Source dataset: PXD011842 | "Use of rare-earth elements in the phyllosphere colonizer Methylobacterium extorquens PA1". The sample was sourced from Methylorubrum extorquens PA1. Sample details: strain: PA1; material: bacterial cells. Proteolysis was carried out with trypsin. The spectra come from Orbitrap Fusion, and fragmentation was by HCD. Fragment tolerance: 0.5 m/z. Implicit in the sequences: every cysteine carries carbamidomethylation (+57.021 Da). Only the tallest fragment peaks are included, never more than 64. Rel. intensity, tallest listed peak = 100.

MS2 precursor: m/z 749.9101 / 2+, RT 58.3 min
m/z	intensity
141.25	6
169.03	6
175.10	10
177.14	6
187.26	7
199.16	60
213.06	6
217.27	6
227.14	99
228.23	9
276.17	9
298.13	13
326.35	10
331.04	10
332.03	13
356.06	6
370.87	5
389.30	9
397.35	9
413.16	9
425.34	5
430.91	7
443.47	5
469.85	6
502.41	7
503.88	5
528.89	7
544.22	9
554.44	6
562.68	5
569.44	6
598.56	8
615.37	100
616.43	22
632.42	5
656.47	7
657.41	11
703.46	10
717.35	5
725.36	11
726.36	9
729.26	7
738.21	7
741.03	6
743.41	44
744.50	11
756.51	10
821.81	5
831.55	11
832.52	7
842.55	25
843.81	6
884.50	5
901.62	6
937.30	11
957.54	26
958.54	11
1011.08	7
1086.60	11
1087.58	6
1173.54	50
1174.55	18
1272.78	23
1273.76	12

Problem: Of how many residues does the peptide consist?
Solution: The peptide has 13 residues.

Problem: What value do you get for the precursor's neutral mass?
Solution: 1497.806 Da, where the mass equals 2 times (m/z − 1.00728).

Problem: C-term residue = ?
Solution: R, arginine.

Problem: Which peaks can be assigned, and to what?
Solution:
175.10,y1
389.30,y3
615.37,y5
743.41,y6
842.55,y7
957.54,y8
1086.60,y9
1173.54,y10
1272.78,y11
227.14,b2
326.35,b3
657.41,b6
756.51,b7
884.50,b8
725.36,y6-H2O
199.16,a2
741.03,prec-H2O++
616.43,y5 isotope
744.50,y6 isotope
958.54,y8 isotope
1087.58,y9 isotope
1174.55,y10 isotope
1273.76,y11 isotope

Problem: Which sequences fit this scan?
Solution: LLVSEDVQPETLR
Assignment confidence: almost certain

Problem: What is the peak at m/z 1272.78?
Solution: m/z: 1272.78 | Ion: y11 | Description: the last 11 residues (VSEDVQPETLR), charge 1+

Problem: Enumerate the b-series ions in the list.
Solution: b2, b3, b6, b7 and b8.

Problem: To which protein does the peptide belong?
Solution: AAA+ ATPase domain-containing protein (TK0001_0669, A0A2N9AIX1), residues 232 to 244 (not unique: other genes encoding it, 1).